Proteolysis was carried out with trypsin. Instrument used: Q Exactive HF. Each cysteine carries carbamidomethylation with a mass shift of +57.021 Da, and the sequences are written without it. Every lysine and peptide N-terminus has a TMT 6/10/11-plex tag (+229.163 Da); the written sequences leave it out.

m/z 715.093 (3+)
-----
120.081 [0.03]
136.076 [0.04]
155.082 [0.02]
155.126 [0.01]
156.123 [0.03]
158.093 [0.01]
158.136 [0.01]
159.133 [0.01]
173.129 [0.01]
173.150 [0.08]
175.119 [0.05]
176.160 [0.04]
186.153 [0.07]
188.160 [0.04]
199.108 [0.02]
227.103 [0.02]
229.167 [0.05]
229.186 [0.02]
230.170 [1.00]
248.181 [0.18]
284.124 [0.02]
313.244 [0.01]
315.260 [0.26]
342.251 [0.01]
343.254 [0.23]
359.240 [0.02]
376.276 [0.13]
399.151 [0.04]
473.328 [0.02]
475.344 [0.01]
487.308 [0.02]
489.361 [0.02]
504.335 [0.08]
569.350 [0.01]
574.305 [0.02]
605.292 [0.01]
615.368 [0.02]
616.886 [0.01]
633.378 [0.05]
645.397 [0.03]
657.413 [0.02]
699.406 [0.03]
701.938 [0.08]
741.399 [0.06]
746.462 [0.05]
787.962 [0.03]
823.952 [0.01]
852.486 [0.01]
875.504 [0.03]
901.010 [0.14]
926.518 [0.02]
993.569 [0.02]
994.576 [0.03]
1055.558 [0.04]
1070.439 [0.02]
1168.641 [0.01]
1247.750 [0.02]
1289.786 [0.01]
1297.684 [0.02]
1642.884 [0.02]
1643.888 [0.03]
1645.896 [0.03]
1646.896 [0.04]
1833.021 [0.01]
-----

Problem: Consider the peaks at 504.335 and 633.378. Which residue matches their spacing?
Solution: The step is 129.043; glutamate (E) has residue mass 129.043 and matches it.

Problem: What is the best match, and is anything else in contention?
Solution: LPEGDLGKEIEQK [confident, 99%]

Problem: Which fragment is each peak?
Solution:
230.170: whole tag
284.124: int(PEG)
315.260: a1
343.254: b1
376.276: y1
399.151: int(PEGD)
487.308: y2-NH3
504.335: y2
569.350: b3
615.368: y3-H2O
616.886: y6(2+)
633.378: y3
645.397: y7(2+)
657.413: int(LGKE)
699.406: b9(2+)
701.938: y8(2+)
741.399: b5
746.462: y4
787.962: y10(2+)
852.486: y11(2+)
875.504: y5
901.010: y12(2+)
1289.786: y7

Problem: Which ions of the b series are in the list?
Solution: b1, b3, b5 and b9.